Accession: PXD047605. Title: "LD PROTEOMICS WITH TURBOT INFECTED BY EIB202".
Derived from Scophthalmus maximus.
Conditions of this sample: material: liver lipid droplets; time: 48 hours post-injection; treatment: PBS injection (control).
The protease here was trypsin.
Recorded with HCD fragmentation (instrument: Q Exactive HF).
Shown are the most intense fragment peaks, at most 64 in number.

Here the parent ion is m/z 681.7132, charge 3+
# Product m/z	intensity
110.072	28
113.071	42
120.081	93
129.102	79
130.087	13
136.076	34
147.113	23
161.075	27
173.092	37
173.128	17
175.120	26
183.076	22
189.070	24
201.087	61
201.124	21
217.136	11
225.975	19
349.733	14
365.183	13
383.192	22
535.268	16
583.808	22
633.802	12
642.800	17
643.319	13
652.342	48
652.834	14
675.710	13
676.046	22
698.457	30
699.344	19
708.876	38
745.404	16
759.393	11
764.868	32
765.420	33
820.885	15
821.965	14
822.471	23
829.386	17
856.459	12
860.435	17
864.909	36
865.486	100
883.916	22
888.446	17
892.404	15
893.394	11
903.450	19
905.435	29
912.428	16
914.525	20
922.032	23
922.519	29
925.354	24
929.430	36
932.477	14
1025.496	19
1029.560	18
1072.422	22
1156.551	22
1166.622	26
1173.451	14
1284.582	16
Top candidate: EAISLIIHHDSEPTLLVR - high, 99%
Mods: none | Molecular formula: C91H151N25O28 | Monoisotopic mass: 2042.1160 Da | Precursor mass error: +0.8 ppm | Bonds covered: 11 of 17 | Observed mass: 2042.118 Da | Specificity: one end was not made by the enzyme | Stretches of unproven order: E1-A2, S11-E12, P13-V17
Peak identities:
- 175.120: y(1)
- 698.457: y(6)
- 349.733: y(6)++
- 914.525: y(8)
- 1029.560: y(9)
- 1166.622: y(10)
- 583.808: y(10)++
- 652.342: y(11)++
- 708.876: y(12)++
- 765.420: y(13)++
- 821.965: y(14)++
- 865.486: y(15)++
- 922.032: y(16)++
- 201.087: b(2)
- 183.076: b(2)-H2O
- 383.192: b(4)-H2O
- 173.092: a(2)
- 675.710: parent-H2O+++
- 676.046: parent-NH3+++
- 110.072: H immonium
- 822.471: y(14)++ M+1